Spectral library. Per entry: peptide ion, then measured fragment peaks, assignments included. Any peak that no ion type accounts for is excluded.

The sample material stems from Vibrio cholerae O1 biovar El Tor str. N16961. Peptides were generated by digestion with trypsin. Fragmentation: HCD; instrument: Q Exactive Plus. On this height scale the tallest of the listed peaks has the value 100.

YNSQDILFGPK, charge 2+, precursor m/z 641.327
101.071 = 6 [immonium Q];
120.080 = 7 [immonium F];
129.102 = 10 [y1-H2O];
130.086 = 6 [y1-NH3];
136.075 = 100 [immonium Y];
147.112 = 7 [y1];
199.179 = 3 [int IL-CO];
201.123 = 3 [int DI-CO];
202.082 = 4 [int NS];
216.097 = 5 [int SQ];
227.174 = 3 [int IL];
229.116 = 3 [int DI];
244.164 = 10 [y2];
250.117 = 6 [a2];
261.086 = 15 [b2-NH3];
278.112 = 22 [b2];
301.185 = 27 [y3];
331.123 = 3 [int SQD];
347.133 = 4 [b3-H2O];
348.117 = 3 [b3-NH3];
365.143 = 8 [b3];
444.209 = 3 [int SQDI];
448.254 = 26 [y4];
561.337 = 22 [y5];
591.203 = 2 [b5-NH3];
674.420 = 17 [y6];
789.446 = 37 [y7];
900.479 = 9 [y8-NH3];
917.504 = 14 [y8];
986.529 = 3 [y9-H2O];
987.518 = 3 [y9-NH3];
1004.536 = 50 [y9];
1101.547 = 4 [y10-NH3];
1118.577 = 12 [y10]
ID confidence: confident

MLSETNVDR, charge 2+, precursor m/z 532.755
102.055 = 5 [immonium E];
104.053 = 27 [immonium M];
158.092 = 4 [y1-NH3];
173.128 = 2 [int LS-CO];
175.118 = 28 [y1];
201.122 = 4 [int LS];
216.097 = 2 [int TN];
217.081 = 2 [int SE];
217.136 = 77 [a2];
245.131 = 11 [b2];
332.163 = 4 [b3];
503.254 = 5 [y4];
604.304 = 23 [y5];
715.332 = 4 [y6-H2O];
733.344 = 11 [y6];
802.360 = 5 [y7-H2O];
820.375 = 100 [y7];
872.371 = 6 [b8-H2O];
933.457 = 17 [y8]
ID confidence: confident